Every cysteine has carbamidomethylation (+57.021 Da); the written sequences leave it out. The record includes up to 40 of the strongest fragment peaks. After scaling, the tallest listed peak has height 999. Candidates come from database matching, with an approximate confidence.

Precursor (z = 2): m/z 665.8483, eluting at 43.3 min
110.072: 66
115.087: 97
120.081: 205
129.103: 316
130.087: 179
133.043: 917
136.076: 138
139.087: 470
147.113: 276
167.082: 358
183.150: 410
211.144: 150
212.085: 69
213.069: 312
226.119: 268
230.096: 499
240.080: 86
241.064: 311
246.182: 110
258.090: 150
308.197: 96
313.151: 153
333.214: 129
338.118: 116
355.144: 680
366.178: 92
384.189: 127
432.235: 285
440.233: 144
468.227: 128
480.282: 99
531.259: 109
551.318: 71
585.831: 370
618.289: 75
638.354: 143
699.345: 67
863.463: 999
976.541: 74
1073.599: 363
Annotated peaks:
147.113  y1
246.182  y2
333.214  y3
480.282  y4
551.318  y5
638.354  y6
863.463  y8
432.235  y8(2+)
976.541  y9
1073.599  y10
585.831  y11(2+)
258.090  b2
355.144  b3
468.227  b4
129.103  y1-H2O
130.087  y1-NH3
240.080  b2-H2O
133.043  a1
230.096  a2
440.233  a4
183.150  internal PL-CO
211.144  internal PL
226.119  internal PQ
308.197  internal PPL
313.151  internal PQS
384.189  internal PQSA
531.259  internal PQSAF
618.289  internal PQSAFS
120.081  F immonium
Shortlist:
- CPPLPQSAFSVK	confident, 99%
Modifications: only the fixed ones | Molecular formula: C60H95N15O17S | Error: +5.2 ppm | Share of listed intensity explained: 78% | Stretches of unproven order: P5-Q6

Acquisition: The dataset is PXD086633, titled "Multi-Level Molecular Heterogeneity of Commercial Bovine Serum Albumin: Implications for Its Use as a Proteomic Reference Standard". Sample organism: Bos taurus. Recorded for this sample: material: commercial serum albumin preparation; commercial source: Amersham/GE Healthcare; extract: reduced, carbamidomethylated, trypsin digest. The protein sample was treated with trypsin for digestion. The mass spectrometer used was Q Exactive, with HCD as the fragmentation method.